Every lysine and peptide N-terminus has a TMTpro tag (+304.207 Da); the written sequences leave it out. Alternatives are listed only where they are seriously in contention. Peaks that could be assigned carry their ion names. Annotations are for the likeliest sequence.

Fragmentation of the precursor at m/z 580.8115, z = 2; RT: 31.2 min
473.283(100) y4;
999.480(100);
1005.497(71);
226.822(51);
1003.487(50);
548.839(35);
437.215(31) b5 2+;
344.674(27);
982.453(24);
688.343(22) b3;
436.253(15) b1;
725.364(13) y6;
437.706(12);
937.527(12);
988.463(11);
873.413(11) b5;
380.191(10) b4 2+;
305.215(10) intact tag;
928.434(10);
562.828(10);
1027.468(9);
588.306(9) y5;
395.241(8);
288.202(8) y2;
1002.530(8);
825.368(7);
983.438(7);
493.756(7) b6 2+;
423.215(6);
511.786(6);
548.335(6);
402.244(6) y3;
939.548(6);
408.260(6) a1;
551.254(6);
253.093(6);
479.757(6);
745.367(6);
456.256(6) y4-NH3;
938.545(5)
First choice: MHDANIR
How sure: confident, 99%
Formula: C42[13C]7H82N14[15N]2O14S | Monoisotopic mass: 1159.6093 Da | Cleavages seen: 6 of 6 | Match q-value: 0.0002 | Order not fixed by the main ion series: none

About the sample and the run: The digestion used trypsin. Instrument: Orbitrap Fusion Lumos.